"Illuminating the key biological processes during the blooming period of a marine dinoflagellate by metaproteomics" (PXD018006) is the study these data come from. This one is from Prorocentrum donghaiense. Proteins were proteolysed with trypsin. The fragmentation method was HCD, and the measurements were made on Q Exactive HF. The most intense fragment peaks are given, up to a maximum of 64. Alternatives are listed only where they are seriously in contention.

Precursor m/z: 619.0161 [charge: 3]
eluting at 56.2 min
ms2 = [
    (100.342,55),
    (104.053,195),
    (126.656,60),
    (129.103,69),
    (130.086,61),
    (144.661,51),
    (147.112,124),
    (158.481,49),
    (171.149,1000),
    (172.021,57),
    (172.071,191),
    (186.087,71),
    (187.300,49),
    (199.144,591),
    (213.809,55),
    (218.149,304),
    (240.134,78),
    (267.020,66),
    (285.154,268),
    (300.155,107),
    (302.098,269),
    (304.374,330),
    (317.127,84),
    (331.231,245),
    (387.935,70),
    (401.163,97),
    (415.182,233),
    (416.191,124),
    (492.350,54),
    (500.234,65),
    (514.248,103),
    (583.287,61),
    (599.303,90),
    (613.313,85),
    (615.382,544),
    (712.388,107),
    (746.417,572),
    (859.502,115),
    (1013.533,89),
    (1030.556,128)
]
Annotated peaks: 147.112 y1, 218.149 y2, 331.231 y3, 615.382 y6, 746.417 y7, 859.502 y8, 1030.556 y10, 199.144 b2, 599.303 b6, 712.388 b7, 129.103 y1-18, 130.086 y1-17, 1013.533 y10-17, 171.149 a2, 172.071 internal GN, 186.087 internal AN, 285.154 internal LGN, 300.155 internal GEL, 302.098 internal DGE, 317.127 internal MAN, 401.163 internal VDGE, 415.182 internal DGEL, 104.053 imm M
Peptide matches:
1. VVVDGELLGNLMANVLAK (0.99)
PTMs: none
Error: -1.1 ppm
Matched intensity: 80%
Bonds covered: 10 of 17
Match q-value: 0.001
Residues the ladder does not order: V3-E6, G9-N10, A13-V15